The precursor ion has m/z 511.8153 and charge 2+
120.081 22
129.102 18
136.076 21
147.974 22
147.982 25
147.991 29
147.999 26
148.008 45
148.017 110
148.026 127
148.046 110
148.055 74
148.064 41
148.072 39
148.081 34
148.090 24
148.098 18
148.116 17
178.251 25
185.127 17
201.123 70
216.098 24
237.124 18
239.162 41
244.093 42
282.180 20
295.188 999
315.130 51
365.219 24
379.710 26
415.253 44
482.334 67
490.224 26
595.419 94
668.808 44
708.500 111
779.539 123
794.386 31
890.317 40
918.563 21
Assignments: y1 (185.127) | y4 (482.334) | y5 (595.419) | y6 (708.500) | y7 (779.539) | b2 (244.093) | b3 (315.130) | a2 (216.098)
Leading candidate: NEALIALLR(+10) [secure, 99%]
Mods: a heavy SILAC label on R9; Elemental formula: C39[13C]6H81N9[15N]4O13; Precursor error: +0.1 ppm; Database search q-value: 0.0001; Species: Homo sapiens; Measured neutral mass: 1021.616 Da; Residues the ladder does not order: N1-E2, A6-L8

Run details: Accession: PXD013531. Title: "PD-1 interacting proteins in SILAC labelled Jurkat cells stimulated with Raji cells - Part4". organism=Homo sapiens. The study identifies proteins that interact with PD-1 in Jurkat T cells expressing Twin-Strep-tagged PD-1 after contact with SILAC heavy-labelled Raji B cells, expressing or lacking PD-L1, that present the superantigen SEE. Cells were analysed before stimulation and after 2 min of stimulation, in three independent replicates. Sample details: strain: Jurkat T cells with heavy-labelled Raji B cells; material: PD-1-OST affinity-purified complexes from cell lysate; extract: Strep-Tactin affinity purification. Enzymatic digestion was performed using trypsin. Instrument: Orbitrap Fusion Lumos. The peak lists were processed by MaxQuant, which moves fragments of known charge to their 1+ m/z.